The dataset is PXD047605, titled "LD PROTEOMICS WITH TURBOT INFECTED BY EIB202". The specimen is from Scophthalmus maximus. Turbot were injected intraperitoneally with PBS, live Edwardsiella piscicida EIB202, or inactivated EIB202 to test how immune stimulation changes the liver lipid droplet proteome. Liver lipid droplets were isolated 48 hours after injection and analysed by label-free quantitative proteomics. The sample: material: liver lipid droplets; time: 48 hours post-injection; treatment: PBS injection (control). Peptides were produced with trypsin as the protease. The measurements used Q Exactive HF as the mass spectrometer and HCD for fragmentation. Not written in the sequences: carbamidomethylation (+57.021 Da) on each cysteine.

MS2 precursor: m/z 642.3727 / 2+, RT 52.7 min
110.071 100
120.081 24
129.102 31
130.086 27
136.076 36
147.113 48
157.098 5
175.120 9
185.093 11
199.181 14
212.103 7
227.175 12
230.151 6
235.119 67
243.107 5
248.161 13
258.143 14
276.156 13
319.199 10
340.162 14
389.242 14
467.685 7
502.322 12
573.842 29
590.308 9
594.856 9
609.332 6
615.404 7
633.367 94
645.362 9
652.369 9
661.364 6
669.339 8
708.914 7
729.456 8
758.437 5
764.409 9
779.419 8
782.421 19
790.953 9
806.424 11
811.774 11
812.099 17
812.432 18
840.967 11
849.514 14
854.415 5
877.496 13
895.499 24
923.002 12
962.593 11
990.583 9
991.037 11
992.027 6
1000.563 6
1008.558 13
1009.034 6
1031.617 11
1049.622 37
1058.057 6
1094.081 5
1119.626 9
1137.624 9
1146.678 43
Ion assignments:
y1	147.113
y2	276.156
y3	389.242
y4	502.322
y5	615.404
y7	849.514
y8	962.593
y9	1049.622
y10	1146.678
y10²⁺	573.842
b2	235.119
b6	669.339
b7	782.421
b8	895.499
b10	1137.624
y1-H2O	129.102
y1-NH3	130.086
y2-H2O	258.143
y9-H2O	1031.617
b7-H2O	764.409
b8-H2O	877.496
b9-H2O	990.583
b10-H2O	1119.626
parent-H2O²⁺	633.367
int(PS-CO)	157.098
int(PS)	185.093
int(IL-CO)	199.181
int(IL)	227.175
int(PSLSFI)	645.362
immonium H	110.071
immonium F	120.081
Best hit: HPSLSFILLEK
How sure: 99%
Also possible: none in contention
Modified residues: none; Formula: C61H98N14O16; Calculated monoisotopic mass: 1282.7285 Da; Precursor error: +1.8 ppm; Explained intensity: 70%; Bonds covered: 9 of 10; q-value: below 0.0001; Residues whose order the peaks leave open: S5-F6